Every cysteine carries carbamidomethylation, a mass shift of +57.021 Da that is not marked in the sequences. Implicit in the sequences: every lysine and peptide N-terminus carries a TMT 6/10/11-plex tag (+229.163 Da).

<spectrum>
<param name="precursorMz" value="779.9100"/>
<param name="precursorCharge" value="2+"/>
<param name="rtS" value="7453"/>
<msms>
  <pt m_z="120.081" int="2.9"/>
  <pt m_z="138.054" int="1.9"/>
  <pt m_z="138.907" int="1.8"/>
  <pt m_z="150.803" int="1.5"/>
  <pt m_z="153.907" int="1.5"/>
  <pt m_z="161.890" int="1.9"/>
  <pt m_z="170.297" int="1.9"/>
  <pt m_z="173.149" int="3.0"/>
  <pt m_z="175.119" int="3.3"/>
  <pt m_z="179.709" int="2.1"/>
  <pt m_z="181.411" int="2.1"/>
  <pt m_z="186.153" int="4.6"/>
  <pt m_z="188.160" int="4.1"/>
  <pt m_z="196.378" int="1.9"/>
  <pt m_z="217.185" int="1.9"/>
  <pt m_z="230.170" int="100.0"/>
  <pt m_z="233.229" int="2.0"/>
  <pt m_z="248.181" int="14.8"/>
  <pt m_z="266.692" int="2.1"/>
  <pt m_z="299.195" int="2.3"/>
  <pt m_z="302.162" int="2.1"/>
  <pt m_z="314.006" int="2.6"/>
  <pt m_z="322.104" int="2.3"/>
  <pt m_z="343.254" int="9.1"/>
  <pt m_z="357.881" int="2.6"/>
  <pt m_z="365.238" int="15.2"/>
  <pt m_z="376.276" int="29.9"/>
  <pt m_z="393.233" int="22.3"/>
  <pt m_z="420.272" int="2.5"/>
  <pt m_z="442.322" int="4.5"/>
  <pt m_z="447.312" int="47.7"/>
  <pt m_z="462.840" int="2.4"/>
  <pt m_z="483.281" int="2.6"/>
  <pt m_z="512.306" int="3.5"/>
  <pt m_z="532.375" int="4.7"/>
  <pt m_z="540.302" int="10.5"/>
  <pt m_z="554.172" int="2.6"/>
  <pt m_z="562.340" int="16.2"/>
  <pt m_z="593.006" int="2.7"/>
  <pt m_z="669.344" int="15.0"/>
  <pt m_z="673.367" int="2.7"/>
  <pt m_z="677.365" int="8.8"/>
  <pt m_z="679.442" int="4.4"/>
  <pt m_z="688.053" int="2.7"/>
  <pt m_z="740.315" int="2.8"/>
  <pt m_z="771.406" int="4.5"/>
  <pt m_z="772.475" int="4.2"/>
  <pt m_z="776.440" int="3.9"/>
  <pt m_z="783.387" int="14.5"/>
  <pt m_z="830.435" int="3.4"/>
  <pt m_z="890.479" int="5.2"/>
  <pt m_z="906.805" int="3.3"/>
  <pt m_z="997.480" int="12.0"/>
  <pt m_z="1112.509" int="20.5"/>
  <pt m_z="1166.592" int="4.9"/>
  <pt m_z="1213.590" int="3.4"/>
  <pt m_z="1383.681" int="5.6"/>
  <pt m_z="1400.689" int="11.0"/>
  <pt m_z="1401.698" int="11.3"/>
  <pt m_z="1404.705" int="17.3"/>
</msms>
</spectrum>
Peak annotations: 120.081 F immonium, 230.170 intact tag, 365.238 a1, 376.276 y1, 393.233 b1, 447.312 y2, 512.306 a2, 540.302 b2, 562.340 y3, 669.344 b3, 677.365 y4, 776.440 y5, 783.387 b4, 890.479 y6, 997.480 b6, 1112.509 b7, 1166.592 y8
Rank 1: YFENVDDAK
Conf.: very strong
Modifications: only the fixed ones
Molecular formula: C65[13C]8H109N13[15N]2O22
Monoisotopic mass: 1557.8081 Da
Precursor error: -1.7 ppm
Share of listed intensity explained: 66%
Cleavages seen: 8 of 8
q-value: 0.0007
Organism: Homo sapiens
Precursor neutral mass: 1557.805 Da
Specificity: one end was not made by the enzyme

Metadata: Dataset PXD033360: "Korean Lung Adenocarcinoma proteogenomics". The origin of the sample is Homo sapiens. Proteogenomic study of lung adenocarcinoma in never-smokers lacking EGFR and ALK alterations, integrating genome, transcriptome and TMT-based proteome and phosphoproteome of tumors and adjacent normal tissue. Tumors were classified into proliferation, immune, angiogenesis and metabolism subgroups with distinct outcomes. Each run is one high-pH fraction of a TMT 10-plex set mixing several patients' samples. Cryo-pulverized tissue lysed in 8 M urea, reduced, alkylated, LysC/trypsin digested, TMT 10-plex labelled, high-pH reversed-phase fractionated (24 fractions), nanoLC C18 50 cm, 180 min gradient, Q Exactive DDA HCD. Conditions of this sample: material: lung tissue; clinical group: never-smoker lung adenocarcinoma without EGFR or ALK alteration; extract: tryptic peptides, high-pH reversed-phase fraction, global proteome; fraction: 6. Enzymatic digestion was performed using trypsin. Acquisition details: instrument Q Exactive, fragmentation HCD.